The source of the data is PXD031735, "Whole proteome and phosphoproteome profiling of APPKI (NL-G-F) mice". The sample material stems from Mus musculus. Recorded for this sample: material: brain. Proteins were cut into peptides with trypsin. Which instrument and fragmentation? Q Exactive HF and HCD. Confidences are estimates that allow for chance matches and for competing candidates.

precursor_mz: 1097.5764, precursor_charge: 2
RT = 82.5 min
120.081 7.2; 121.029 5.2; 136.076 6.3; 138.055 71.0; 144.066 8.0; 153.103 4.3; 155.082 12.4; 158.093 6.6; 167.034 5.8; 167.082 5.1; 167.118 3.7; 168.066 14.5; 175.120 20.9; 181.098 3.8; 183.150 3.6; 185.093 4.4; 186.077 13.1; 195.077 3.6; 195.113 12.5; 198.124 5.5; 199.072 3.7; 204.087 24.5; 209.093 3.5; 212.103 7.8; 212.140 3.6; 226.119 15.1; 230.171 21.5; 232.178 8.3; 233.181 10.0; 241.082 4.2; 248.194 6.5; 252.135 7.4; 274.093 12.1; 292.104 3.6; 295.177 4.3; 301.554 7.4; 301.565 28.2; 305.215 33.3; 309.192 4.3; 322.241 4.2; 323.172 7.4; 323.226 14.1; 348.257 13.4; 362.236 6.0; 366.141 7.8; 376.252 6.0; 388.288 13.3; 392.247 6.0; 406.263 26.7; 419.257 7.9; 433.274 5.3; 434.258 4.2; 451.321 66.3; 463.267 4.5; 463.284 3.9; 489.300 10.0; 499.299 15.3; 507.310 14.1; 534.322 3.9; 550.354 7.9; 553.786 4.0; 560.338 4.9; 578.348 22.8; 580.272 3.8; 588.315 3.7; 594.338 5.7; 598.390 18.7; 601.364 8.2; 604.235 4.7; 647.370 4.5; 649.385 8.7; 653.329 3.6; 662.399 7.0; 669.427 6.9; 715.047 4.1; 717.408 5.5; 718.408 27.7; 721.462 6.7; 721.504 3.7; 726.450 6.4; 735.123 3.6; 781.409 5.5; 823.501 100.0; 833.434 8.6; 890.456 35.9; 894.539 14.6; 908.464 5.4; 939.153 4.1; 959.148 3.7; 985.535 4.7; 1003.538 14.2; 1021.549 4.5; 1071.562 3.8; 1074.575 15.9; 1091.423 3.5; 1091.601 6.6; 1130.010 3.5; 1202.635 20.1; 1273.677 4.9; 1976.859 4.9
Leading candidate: [+304.2071]-TTAAS[+79.9663]GDLAQAPGAFK[+304.2071] - 0.99
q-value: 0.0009
From protein: Microtubule-associated protein 2 (Map2, P20357)
Position in protein: 1511-1526
Protein's organism: Mus musculus
Stretches of unproven order: S5-Q10
Annotation: 120.081 is immonium F, 226.119 is internal-APG, 305.215 is whole tag, 406.263 is b1, 451.321 is y1, 489.300 is b2-18, 507.310 is b2, 550.354 is a3, 560.338 is b3-18, 578.348 is b3, 598.390 is y2, 649.385 is b4, 669.427 is y3, 718.408 is b5-98, 726.450 is y4, 823.501 is y5, 890.456 is b7-98, 894.539 is y6, 1003.538 is b8-98, 1074.575 is b9-98, 1202.635 is b10-98, 1273.677 is b11-98